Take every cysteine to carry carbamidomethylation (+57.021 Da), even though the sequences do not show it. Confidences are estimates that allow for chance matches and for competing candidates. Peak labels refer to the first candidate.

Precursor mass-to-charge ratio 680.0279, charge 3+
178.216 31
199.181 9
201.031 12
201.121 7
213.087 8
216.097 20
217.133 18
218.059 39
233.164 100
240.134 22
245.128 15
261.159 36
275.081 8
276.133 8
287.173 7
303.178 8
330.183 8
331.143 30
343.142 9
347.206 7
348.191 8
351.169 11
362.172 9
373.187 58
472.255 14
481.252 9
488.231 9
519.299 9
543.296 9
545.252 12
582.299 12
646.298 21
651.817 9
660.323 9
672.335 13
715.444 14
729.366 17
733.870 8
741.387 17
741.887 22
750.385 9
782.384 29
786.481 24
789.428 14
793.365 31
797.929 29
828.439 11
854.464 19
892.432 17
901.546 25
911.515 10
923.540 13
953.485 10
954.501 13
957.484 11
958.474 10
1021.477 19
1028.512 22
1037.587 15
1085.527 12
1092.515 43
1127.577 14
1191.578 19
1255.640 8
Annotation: 303.178: y3 | 715.444: y7 | 786.481: y8 | 923.540: y9 | 1037.587: y10 | 519.299: y10^2 | 741.387: y14^2 | 797.929: y15^2 | 854.464: y16^2 | 218.059: b2 | 331.143: b3 | 741.887: y14^2 M+1
Best match: GCLILSDELNHASLVLGAR
Est. probability: 99%
Mods: only the fixed ones | Molecular formula: C87H148N26O28S | Observed mass: 2037.062 Da | Residues the ladder does not order: G1-C2, S6-L9, S13-L16, G17-R19
Further peaks fit a co-eluting peptide: FLSQPFQVAEVFTGHM(+15.99)GK (3+, m/z 680.34): 261.159: b2 | 348.191: b3 | 351.169: y3 | 488.231: y4 | 545.252: y5 | 646.298: y6 | 793.365: y7 | 892.432: y8 | 1021.477: y9 | 1092.515: y10 | 1191.578: y11

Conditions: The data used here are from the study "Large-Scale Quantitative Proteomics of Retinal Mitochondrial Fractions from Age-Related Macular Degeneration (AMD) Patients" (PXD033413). The sample was prepared from Homo sapiens. Sample details: material: retinal pigment epithelium, organelle-enriched fraction; clinical group: early AMD (Minnesota Grading System stage 2). The digest was prepared with trypsin. The experiment used Orbitrap Fusion Lumos as its mass spectrometer.